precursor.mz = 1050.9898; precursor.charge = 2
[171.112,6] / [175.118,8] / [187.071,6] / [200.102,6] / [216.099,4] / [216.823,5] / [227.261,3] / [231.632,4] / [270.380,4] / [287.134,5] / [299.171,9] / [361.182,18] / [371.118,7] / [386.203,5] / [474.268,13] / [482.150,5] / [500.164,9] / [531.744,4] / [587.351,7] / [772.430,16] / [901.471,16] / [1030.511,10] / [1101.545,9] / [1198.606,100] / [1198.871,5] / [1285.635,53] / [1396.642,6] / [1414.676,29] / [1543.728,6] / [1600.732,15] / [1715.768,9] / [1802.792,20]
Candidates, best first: {"VAQSDGEESPAEEGQLLGER": "almost certain"}
Chemical formula: C85H137N25O37 | Mass error: +2.1 ppm | Intensity explained: 88% | Bond coverage: 16 of 19 | Organism: Rattus norvegicus | Observed mass: 2099.965 Da | Residues the ladder does not order: V1-A2, G14-Q15, G18-E19
Interpreted peaks: 1198.61 is y_11; 1285.64 is y_12; 1414.68 is y_13; 1802.79 is y_17; 361.18 is y_3; 772.43 is y_7; 901.47 is y_8; 1600.73 is y_15; 474.27 is y_4; 1030.51 is y_9; 299.17 is b_3; 1101.55 is y_10; 1715.77 is y_16; 175.12 is y_1; 587.35 is y_5; 1543.73 is y_14; 200.10 is int. AQ; 171.11 is b_2; 187.07 is int. GE; 386.20 is b_4; 287.13 is y_2-NH3; 216.10 is int. QS

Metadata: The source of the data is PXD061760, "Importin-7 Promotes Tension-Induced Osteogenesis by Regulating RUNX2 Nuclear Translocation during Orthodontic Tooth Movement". Species of origin: Rattus norvegicus. Sample details: material: bone marrow mesenchymal stem cells (lysate); pull-down: anti-IPO7 antibody; extract: immunoprecipitate. Protease used: trypsin. Instrument used: Q Exactive. The peak lists were processed by MaxQuant, which moves fragments of known charge to their 1+ m/z.